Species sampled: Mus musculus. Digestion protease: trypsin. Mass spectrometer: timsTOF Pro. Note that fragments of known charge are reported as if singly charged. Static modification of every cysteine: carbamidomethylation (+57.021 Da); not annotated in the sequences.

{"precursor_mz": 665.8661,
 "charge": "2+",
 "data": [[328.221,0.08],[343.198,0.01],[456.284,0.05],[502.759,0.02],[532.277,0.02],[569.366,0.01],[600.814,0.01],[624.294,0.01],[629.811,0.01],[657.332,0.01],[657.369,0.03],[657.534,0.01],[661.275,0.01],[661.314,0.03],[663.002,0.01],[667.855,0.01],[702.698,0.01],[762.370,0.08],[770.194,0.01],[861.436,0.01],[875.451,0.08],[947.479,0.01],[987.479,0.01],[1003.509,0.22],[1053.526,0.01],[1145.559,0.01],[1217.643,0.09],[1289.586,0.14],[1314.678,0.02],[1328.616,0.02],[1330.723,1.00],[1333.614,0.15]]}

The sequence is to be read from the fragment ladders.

The 2+ precursor at m/z 665.8661 corresponds to a neutral mass of 1329.718 Da.

y ladder, starting at 19.018 for water plus a proton, read from the C-terminus:
y(n) 532.277: +513.259 = an unassigned stretch
y(n) 661.314: +129.037 = E
y(n) 762.370: +101.056 = T
y(n) 875.451: +113.081 = L/I
y(n) 1003.509: +128.058 = Q
y(n) 1217.643: +214.134 = a gap, perhaps L/I + T
From the last y ion up to MH+: 113.08 = L/I

b fragments, read from the N-terminus, starting with one proton (1.007):
b(n) 328.221: +327.214 = an unassigned stretch
b(n) 456.284: +128.063 = Q
b(n) 569.366: +113.082 = L/I

Combined: L[214.134 Da]QLTE[513.259 Da]. These steps give only the mass of each gap. Mass does not tell L from I, so L stands for either.

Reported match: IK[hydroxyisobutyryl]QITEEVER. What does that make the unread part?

The gap of 214.134 is K[hydroxyisobutyryl], calculated 214.132.
The gap of 513.259 is EVER, calculated 513.255.
Calculated mass 1329.714 Da; observed 1329.718 Da.

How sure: 0.90
Explained peaks: {"y4": 532.277, "y5 +E": 661.314, "y6 +T": 762.370, "y7 +I": 875.451, "y8 +Q": 1003.509, "y9 +K[hydroxyisobutyryl]": 1217.643, "b2 +IK[hydroxyisobutyryl]": 328.221, "b3 +Q": 456.284, "b4 +I": 569.366, "y9-NH3++": 600.814, "precursor": 1330.723, "int(QIT)": 343.198}